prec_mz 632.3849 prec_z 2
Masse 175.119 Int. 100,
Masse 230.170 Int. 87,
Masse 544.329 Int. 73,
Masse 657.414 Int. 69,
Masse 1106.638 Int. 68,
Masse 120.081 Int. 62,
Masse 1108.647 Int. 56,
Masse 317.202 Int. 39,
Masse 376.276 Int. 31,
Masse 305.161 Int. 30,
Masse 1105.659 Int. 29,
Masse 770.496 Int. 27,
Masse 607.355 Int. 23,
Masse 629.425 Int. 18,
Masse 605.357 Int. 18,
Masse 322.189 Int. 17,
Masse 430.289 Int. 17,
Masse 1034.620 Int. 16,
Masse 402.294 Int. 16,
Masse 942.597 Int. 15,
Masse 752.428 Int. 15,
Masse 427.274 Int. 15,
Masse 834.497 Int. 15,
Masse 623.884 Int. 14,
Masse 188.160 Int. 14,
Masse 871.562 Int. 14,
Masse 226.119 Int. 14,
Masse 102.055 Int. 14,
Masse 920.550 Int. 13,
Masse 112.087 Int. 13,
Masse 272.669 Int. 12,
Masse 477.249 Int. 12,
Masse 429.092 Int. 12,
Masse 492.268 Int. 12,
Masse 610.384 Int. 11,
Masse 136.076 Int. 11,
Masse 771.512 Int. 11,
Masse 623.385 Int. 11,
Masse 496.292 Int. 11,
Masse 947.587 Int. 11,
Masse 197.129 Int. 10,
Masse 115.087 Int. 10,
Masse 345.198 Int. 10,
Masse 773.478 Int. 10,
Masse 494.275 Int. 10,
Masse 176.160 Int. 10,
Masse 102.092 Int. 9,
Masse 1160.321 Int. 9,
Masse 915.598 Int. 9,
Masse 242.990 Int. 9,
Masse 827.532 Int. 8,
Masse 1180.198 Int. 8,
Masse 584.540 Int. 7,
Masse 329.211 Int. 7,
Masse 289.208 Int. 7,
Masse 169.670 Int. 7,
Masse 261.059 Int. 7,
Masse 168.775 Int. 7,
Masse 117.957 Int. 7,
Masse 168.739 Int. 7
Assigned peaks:
m/z 112.087: Imm-R-NH3
m/z 120.081: Imm-F
m/z 175.119: y(1)
m/z 230.170: cleaved tag
m/z 289.208: a(1)
m/z 305.161: y(2)-NH3
m/z 317.202: b(1)
m/z 322.189: y(2)
m/z 402.294: a(2)
m/z 430.289: b(2)
m/z 477.249: y(4)-NH3
m/z 494.275: y(4)
m/z 544.329: b(3)
m/z 607.355: y(5)
m/z 623.385: p-H2O++
m/z 623.884: p-H2O++ 13C
m/z 657.414: b(4)
m/z 770.496: b(5)
m/z 834.497: y(7)
m/z 871.562: b(6)
m/z 942.597: b(7)
Sequences that fit:
* (+229.16)-SLNILTAFR (confident)
Mods: a TMT 6/10/11-plex tag on the N-terminus | Monoisotopic mass: 1262.7550 Da | Matched intensity: 54% | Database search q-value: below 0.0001 | Source protein: Endoplasmic reticulum resident protein 29 (Erp29, P52555) | Species: Rattus norvegicus | Precursor neutral mass: 1262.755 Da | Order not fixed by the main ion series: none

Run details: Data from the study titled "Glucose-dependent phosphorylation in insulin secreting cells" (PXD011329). The analysed material came from Rattus norvegicus. Experimental condition: strain: INS-1E; material: cell lysate; medium: Krebs-Ringer bicarbonate HEPES buffer; multiplexed conditions: high glucose 16.7 mM and low glucose 2.5 mM at 5, 30 and 60 min. Proteins were subjected to digestion with trypsin. Mass spectrometer: LTQ Orbitrap Elite.